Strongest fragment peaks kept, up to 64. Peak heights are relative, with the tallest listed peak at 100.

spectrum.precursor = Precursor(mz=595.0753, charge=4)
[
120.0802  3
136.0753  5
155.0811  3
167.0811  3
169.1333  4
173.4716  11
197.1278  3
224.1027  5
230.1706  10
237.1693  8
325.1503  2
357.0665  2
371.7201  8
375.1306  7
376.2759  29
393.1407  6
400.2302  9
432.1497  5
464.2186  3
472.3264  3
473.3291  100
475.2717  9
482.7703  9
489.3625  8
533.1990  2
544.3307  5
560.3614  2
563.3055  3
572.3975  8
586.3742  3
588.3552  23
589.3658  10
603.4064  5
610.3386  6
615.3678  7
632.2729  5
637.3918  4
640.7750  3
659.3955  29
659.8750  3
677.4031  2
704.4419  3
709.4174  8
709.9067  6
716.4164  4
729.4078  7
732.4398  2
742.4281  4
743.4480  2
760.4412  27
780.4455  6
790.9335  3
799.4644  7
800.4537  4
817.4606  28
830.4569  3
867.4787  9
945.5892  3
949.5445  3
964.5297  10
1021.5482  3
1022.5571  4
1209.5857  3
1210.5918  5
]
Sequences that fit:
1) [+229.1629]-GSGIANTC[+57.0215]PVLESGTTNLK[+229.1629]	secure, 99%
Elemental formula: C95[13C]8H175N25[15N]2O34S; Error: -0.2 ppm; Residues the ladder does not order: G1-I4, C8-E12, S13-T15
Assigned peaks: 376.2759 y1; 489.3625 y2; 603.4064 y3; 704.4419 y4; 949.5445 y7; 475.2717 y7++; 544.3307 b4; 615.3678 b5; 729.4078 b6; 830.4569 b7; 472.3264 y2-NH3; 586.3742 y3-NH3; 230.1706 intact tag

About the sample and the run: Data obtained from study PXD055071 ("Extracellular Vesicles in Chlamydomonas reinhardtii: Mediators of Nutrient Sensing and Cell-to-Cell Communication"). The origin of the sample is Chlamydomonas reinhardtii. The sample: material: extracellular vesicles from culture medium. Proteins were proteolysed with trypsin. These are HCD spectra acquired on Orbitrap Fusion.